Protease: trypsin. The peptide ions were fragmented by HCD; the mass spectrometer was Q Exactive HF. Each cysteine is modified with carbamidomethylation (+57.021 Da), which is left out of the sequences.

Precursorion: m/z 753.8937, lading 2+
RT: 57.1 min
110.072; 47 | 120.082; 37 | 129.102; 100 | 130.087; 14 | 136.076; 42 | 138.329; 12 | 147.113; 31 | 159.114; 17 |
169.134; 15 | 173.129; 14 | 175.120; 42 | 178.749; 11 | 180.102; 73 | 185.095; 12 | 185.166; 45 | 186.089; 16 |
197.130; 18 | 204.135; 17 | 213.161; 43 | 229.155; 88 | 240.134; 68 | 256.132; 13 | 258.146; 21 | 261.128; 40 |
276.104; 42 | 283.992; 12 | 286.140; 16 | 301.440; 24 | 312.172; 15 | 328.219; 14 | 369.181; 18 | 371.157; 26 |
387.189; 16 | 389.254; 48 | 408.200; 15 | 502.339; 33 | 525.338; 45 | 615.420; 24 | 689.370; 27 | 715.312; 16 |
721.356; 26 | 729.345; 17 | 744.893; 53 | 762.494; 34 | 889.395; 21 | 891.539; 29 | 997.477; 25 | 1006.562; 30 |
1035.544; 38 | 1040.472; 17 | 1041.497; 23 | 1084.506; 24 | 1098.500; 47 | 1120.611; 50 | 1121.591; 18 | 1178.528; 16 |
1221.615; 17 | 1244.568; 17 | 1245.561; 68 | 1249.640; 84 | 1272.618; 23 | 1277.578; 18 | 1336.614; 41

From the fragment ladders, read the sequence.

The precursor at m/z 753.8937, charge 2+, has a neutral mass of 1505.773 Da.

Reading from the C-terminal end, the y series starts at water plus a proton (19.018):
y1 175.120: +156.102 = R
y3 389.254: +214.134 = a mass that would fit L/I + T
y4 502.339: +113.085 = L/I
y5 615.420: +113.081 = L/I
y6 762.494: +147.074 = F
y7 891.539: +129.045 = E
y8 1006.562: +115.023 = D
y9 1120.611: +114.049 = N
y10 1249.640: +129.029 = E
Last y ion to MH+: 257.14 = a mass that would fit E + K, or R + T

The b-ion series, read from the N-terminus, with a start of 1.007 (one proton):
b2 258.146: +257.139 = a mass that would fit E + K, or R + T
b3 387.189: +129.043 = E

Partial sequence: [257.139 Da]ENDEFLL[214.134 Da]R. L stands for leucine or isoleucine, which have the same mass.

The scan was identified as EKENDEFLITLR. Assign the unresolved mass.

257.139 = EK (calculated 257.138)
214.134 = TL (calculated 214.132)
The whole peptide comes to 1505.773 Da, against 1505.773 measured.

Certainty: 99%
Peak labels: 175.12: y1; 389.25: y3; 502.34: y4; 615.42: y5; 762.49: y6; 891.54: y7; 1006.56: y8; 1120.61: y9; 1249.64: y10; 689.37: y11++; 258.15: b2; 387.19: b3; 240.13: b2-H2O; 369.18: b3-H2O; 744.89: precursor-H2O++; 120.08: F immonium